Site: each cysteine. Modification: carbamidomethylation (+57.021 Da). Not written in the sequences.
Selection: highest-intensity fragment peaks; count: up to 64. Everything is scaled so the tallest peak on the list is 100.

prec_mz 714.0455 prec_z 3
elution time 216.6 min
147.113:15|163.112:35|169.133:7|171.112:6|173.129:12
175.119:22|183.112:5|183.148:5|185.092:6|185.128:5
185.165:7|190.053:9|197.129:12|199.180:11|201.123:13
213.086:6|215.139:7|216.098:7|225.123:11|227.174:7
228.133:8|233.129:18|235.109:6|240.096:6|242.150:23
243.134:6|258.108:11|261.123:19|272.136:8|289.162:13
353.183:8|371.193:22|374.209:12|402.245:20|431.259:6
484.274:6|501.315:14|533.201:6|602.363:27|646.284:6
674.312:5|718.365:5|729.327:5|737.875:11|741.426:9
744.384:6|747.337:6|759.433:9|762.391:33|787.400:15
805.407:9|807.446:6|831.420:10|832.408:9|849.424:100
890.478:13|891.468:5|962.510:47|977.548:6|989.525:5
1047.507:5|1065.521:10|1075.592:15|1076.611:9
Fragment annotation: 175.119 y1 | 289.162 y2 | 402.245 y3 | 501.315 y4 | 602.363 y5 | 762.391 y6 | 849.424 y7 | 962.510 y8 | 1075.592 y9 | 242.150 b2 | 371.193 b3 | 484.274 b4 | 805.407 b7 | 1065.521 b9 | 272.136 y2-NH3 | 744.384 y6-H2O | 831.420 y7-H2O | 832.408 y7-NH3 | 225.123 b2-NH3 | 353.183 b3-H2O | 787.400 b7-H2O | 1047.507 b9-H2O | 173.129 int(LS-CO) | 183.112 int(LS-H2O) | 185.092 int(SP) | 199.180 int(LI-CO) | 201.123 int(LS) | 215.139 int(EL-CO) | 227.174 int(LI) | 228.133 int(IN) | 233.129 int(PY-CO) | 235.109 int(SF) | 240.096 int(QE-H2O) | 243.134 int(EL) | 258.108 int(QE) | 261.123 int(PY) | 374.209 int(PYL)
Top hit: IQELSFSPYLISCTVINR (prob. 99%)
Calculated monoisotopic mass: 2139.1034 Da | Intensity explained: 72% | Bond coverage: 13 of 17 | From protein: Huntingtin (HTT, P42858) | Residues: 1696-1713 | Protein's organism: Homo sapiens

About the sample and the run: Organism of origin: Homo sapiens. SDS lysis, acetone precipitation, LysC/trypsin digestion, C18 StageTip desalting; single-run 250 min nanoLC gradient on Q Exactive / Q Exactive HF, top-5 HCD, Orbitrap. Sample details: material: cell line; strain: OVSAHO. Enzymatic digestion was performed using trypsin. MS/MS fragmentation: HCD.